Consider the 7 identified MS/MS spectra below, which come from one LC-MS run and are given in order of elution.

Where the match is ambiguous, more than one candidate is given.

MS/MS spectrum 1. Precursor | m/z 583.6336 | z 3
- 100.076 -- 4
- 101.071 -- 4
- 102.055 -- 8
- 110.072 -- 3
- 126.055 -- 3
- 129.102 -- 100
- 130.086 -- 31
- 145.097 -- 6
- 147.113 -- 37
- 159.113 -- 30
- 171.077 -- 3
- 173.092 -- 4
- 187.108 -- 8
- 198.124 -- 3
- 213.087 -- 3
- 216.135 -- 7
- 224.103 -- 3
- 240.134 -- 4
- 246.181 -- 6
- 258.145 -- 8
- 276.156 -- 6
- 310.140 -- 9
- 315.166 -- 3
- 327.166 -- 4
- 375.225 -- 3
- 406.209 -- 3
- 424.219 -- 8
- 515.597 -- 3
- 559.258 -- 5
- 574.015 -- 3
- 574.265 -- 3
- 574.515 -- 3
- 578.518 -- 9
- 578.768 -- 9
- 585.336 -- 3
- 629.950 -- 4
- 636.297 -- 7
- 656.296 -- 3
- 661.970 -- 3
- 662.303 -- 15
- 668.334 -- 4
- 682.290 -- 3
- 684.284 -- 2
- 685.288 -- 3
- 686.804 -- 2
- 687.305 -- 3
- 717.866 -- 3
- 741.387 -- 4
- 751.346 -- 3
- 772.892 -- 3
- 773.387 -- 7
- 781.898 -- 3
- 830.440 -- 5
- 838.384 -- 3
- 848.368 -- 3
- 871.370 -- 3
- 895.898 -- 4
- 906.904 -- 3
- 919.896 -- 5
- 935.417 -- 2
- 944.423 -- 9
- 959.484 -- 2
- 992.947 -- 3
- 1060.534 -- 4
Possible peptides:
1. SVQVM[+15.9949]KTEGSTTTHVK (confident, 99%)
Mods: oxidation on M5
Explained intensity: 57%
Fragment assignments: immonium Q 101.071, immonium E 102.055, immonium H 110.072, y1-18 129.102, y1-17 130.086, y1 147.113, a2 159.113, b2 187.108, y2 246.181, b3 315.166, b11-17^2 574.265, y5 585.336, y12^2 668.334, y13^2 717.866, y14-18^2 772.892, b7-17 773.387, y14^2 781.898, y8 830.440, y9 959.484, y10 1060.534

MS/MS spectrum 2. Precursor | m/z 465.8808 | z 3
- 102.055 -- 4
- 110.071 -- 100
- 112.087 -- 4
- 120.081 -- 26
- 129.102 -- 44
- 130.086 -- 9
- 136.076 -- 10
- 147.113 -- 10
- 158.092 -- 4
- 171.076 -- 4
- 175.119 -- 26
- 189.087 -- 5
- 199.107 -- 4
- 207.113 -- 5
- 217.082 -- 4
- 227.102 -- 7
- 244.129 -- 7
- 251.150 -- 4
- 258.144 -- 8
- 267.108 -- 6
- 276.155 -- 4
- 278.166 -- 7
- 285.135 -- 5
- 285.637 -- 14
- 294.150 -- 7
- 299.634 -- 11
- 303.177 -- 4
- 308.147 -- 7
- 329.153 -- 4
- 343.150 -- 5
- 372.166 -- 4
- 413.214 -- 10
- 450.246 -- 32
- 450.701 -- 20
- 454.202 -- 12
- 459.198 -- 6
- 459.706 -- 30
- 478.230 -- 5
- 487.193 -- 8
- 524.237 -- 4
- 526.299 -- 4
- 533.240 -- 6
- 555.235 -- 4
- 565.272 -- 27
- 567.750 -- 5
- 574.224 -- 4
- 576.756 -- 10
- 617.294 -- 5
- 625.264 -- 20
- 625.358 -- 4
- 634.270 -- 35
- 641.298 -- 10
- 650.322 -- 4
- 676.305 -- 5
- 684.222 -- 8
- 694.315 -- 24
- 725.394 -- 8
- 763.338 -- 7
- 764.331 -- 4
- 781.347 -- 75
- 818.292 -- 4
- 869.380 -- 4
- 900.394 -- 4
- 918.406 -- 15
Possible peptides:
1. KDSFHSEDFQR (confident, 99%)
Mods: none
Explained intensity: 71%
Fragment assignments: immonium E 102.055, immonium H 110.071, immonium R-17 112.087, immonium F 120.081, y1-17 158.092, y1 175.119, int. SE-28 189.087, int. SE 217.082, b2-17 227.102, b2 244.129, int. FH 285.135, b5-17^2 299.634, y2 303.177, b5^2 308.147, b6-17^2 343.150, int. SFH 372.166, y3 450.246, y7-18^2 450.701, int. SFHS 459.198, y7^2 459.706, b4 478.230, int. DSFH 487.193, y8-18^2 524.237, y8^2 533.240, y4 565.272, y9-18^2 567.750, y9^2 576.756, y10-18^2 625.264, y10^2 634.270, y5-18 676.305, y5 694.315, y6-18 763.338, y6 781.347, y7-18 900.394, y7 918.406

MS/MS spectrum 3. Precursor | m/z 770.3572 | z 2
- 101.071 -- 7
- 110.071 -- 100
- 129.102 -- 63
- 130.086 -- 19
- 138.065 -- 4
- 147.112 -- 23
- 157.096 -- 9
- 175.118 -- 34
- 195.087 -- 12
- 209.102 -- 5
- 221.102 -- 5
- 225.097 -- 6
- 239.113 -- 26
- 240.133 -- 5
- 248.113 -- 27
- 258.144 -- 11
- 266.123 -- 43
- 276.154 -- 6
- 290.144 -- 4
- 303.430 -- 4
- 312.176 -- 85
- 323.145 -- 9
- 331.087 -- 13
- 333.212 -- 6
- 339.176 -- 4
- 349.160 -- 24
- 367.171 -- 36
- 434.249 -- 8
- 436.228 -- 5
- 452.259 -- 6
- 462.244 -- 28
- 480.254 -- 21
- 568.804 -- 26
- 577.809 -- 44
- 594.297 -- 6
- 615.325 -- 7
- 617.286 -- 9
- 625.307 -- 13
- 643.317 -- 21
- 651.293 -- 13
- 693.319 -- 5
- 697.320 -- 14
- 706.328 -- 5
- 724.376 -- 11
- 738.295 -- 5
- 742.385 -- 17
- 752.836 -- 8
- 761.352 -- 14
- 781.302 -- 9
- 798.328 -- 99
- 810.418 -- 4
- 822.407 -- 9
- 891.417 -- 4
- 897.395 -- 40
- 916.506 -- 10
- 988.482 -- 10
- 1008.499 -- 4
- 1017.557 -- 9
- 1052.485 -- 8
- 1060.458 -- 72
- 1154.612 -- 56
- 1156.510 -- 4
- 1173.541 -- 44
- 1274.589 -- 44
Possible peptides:
1. GAHTLYVPNC[+57.0215]DHR (confident, 99%)
Mods: carbamidomethylation on C10
Explained intensity: 66%
Fragment assignments: a2 101.071, immonium H 110.071, y1 175.118, int. AH 209.102, int. HT-18 221.102, int. HT 239.113, b3-18 248.113, b3 266.123, y2 312.176, a4 339.176, b4-18 349.160, b4 367.171, a5 452.259, b5-18 462.244, b5 480.254, a6 615.325, b6-18 625.307, b6 643.317, y11-18^2 697.320, y11^2 706.328, b7-18 724.376, b7 742.385, prec-18^2 761.352, y6-17 781.302, y6 798.328, y7 897.395, y8 1060.458, y9-17 1156.510, y9 1173.541, y10 1274.589

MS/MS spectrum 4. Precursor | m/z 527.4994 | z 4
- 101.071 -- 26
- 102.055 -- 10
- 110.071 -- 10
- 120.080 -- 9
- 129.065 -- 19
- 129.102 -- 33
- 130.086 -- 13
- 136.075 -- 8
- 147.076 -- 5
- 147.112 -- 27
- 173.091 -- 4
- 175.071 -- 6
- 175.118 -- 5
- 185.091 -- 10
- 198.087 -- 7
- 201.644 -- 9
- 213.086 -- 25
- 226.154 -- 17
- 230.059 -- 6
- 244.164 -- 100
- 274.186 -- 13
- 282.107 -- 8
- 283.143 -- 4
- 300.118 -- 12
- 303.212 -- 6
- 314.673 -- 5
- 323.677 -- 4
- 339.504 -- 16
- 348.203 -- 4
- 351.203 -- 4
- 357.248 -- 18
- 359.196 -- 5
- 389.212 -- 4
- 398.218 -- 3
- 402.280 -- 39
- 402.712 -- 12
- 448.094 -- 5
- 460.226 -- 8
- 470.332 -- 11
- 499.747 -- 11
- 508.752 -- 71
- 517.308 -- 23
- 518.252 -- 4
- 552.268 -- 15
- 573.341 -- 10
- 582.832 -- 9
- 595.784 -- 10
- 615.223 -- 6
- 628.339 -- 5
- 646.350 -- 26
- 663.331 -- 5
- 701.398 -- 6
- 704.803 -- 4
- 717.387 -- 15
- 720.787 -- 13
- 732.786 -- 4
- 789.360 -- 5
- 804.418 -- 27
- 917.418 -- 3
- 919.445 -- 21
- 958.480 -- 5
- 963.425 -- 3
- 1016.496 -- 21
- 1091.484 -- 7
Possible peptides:
1. GESELDAKSSSPQEATEWR (probable, 90%)
Mods: none
Explained intensity: 24%
Fragment assignments: immonium Q 101.071, immonium E 102.055, y1 175.118, y7^2 460.226, y8-18^2 499.747, y8^2 508.752, y9^2 552.268, y10^2 595.784, b9 917.418, y7 919.445, y8 1016.496, b11 1091.484

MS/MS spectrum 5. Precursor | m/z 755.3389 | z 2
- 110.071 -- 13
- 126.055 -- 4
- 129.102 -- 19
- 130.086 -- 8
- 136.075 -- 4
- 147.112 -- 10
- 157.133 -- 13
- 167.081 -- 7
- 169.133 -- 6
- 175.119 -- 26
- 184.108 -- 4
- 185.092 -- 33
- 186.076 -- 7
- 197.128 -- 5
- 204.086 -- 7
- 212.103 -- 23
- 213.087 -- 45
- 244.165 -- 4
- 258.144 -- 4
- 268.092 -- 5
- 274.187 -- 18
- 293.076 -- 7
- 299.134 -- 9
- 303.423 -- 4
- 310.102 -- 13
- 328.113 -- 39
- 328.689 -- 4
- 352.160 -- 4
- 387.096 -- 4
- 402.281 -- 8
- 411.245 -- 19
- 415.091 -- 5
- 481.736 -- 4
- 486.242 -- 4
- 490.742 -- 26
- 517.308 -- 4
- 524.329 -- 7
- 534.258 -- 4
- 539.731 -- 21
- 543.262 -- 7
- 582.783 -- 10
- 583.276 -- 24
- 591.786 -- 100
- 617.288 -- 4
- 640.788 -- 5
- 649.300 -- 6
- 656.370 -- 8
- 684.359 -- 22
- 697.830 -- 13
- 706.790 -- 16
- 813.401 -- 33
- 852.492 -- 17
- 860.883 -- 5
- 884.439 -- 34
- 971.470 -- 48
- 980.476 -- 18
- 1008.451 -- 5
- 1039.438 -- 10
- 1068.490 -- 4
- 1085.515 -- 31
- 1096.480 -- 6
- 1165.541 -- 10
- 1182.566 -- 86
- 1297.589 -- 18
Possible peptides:
1. DPDPNSAEC[+57.0215]LHVR (confident, 99%)
Mods: carbamidomethylation on C9
Explained intensity: 71%
Fragment assignments: immonium H 110.071, y1 175.119, int. PN-28 184.108, a2 185.092, int. PN 212.103, b2 213.087, y2 274.187, int. PNS 299.134, b3-18 310.102, b3 328.113, y3 411.245, y8^2 486.242, y4 524.329, y9-18^2 534.258, y9^2 543.262, y10-18^2 582.783, y10-17^2 583.276, y10^2 591.786, y11-17^2 640.788, y11^2 649.300, y5 684.359, y12^2 697.830, y6 813.401, y7 884.439, y8 971.470, y9-17 1068.490, y9 1085.515, y10-17 1165.541, y10 1182.566, y11 1297.589

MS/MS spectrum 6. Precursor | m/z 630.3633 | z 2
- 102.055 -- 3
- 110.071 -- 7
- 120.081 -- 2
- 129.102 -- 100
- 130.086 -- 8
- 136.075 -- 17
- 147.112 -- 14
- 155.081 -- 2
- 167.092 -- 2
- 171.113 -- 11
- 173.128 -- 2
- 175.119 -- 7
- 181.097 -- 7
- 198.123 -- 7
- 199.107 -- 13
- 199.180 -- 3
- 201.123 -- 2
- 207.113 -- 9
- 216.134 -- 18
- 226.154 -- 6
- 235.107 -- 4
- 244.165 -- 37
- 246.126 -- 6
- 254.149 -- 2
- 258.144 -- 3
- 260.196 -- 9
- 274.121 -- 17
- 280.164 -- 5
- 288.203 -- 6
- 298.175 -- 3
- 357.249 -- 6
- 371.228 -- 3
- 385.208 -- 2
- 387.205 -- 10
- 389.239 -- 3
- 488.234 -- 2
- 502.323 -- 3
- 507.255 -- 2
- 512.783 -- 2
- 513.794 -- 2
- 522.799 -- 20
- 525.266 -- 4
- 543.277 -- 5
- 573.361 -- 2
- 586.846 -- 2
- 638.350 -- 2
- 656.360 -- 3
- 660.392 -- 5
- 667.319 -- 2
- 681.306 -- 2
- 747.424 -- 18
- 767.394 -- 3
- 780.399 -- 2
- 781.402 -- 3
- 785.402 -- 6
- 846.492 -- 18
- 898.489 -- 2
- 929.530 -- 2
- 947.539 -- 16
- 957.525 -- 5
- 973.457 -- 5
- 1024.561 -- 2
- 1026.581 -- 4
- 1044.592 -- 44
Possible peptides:
1. SKPTVSSAIELK (confident, 99%)
Mods: none
Explained intensity: 60%
Fragment assignments: immonium E 102.055, y1-18 129.102, y1-17 130.086, y1 147.112, b2-18 198.123, b2-17 199.107, b2 216.134, y2 260.196, int. PTV-18 280.164, int. PTV 298.175, y3-18 371.228, int. PTVS 385.208, y3 389.239, y4 502.323, y10-18^2 513.794, y10^2 522.799, int. PTVSSA 543.277, y5 573.361, y11^2 586.846, y6 660.392, y7 747.424, y8 846.492, y9-18 929.530, y9 947.539, y10-18 1026.581, y10 1044.592

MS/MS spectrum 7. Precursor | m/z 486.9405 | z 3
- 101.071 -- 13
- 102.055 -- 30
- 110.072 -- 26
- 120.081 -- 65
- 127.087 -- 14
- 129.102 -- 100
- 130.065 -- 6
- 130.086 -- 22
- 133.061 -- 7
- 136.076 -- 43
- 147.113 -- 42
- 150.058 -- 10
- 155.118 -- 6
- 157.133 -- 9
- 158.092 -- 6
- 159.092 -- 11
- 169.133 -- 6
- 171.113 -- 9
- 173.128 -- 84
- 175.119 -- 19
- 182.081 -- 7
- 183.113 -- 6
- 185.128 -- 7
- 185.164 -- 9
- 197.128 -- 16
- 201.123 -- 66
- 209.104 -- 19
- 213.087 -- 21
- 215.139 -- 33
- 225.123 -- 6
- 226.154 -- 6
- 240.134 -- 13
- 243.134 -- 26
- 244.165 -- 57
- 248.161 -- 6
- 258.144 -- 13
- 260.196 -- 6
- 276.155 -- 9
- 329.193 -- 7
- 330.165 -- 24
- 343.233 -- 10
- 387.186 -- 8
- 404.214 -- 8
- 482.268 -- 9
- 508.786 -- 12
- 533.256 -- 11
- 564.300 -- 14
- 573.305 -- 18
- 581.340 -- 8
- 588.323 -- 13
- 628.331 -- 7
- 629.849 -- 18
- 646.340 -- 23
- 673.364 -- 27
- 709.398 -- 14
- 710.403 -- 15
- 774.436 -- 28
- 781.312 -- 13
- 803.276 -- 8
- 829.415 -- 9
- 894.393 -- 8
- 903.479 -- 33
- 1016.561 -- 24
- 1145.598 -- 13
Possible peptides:
1. LSLEIEKLEQEK (confident, 99%)
Mods: none
Explained intensity: 53%
Fragment assignments: immonium Q 101.071, immonium E 102.055, y1-18 129.102, y1-17 130.086, y1 147.113, a2 173.128, b2-18 183.113, b2 201.123, y2-18 258.144, y2 276.155, int. SLE 330.165, y3-17 387.186, y3 404.214, y8^2 508.786, y4 533.256, y9-18^2 564.300, y9^2 573.305, y5-18 628.331, y10^2 629.849, y5 646.340, y11^2 673.364, y6 774.436, y7 903.479, y8 1016.561, y9 1145.598

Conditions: Protease used: trypsin. Measurements were performed with Q Exactive HF-X as the instrument.